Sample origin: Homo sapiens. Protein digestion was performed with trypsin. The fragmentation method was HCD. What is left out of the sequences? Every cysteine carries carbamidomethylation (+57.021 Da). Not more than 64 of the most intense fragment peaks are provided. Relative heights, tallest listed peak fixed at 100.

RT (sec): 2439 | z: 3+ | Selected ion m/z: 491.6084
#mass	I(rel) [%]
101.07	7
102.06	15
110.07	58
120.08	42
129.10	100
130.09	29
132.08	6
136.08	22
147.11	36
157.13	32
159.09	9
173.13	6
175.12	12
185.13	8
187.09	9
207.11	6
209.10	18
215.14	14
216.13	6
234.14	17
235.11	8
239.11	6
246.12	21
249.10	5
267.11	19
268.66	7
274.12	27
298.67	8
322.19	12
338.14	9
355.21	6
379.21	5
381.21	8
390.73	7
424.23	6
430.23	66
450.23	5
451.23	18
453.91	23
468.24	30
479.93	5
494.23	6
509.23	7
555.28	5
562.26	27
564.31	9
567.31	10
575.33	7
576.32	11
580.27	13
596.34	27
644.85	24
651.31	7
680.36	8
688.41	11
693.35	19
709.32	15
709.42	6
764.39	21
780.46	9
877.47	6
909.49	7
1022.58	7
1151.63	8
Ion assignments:
- y1, 147.11
- y2, 234.14
- y3, 381.21
- y4, 468.24
- y5, 596.34
- y5(2+), 298.67
- y6, 709.42
- y6(2+), 355.21
- y7, 780.46
- y7(2+), 390.73
- y8, 909.49
- y9, 1022.58
- y10, 1151.63
- y10(2+), 576.32
- y11(2+), 644.85
- y12(2+), 680.36
- y12(3+), 453.91
- b2, 185.13
- b3, 322.19
- b4, 451.23
- b5, 564.31
- b6, 693.35
- b7, 764.39
- b8, 877.47
- y1-18, 129.10
- y1-17, 130.09
- y2-18, 216.13
- y4-18, 450.23
- y10-18(2+), 567.31
- b8-18(2+), 430.23
- a2, 157.13
- int SF-28, 207.11
- int AH, 209.10
- int SF, 235.11
- int HE-28, 239.11
- int HE-18, 249.10
- int HE, 267.11
- int AHE, 338.14
- int HEIE, 509.23
- Imm-E, 102.06
- Imm-H, 110.07
- Imm-F, 120.08
Shortlist:
1. LAHEIEALKSFSK | 0.99
Calculated mass: 1471.8035 Da | Intensity explained: 76% | Bond coverage: 12 of 12 | Taxon: Homo sapiens | Observed mass: 1471.803 Da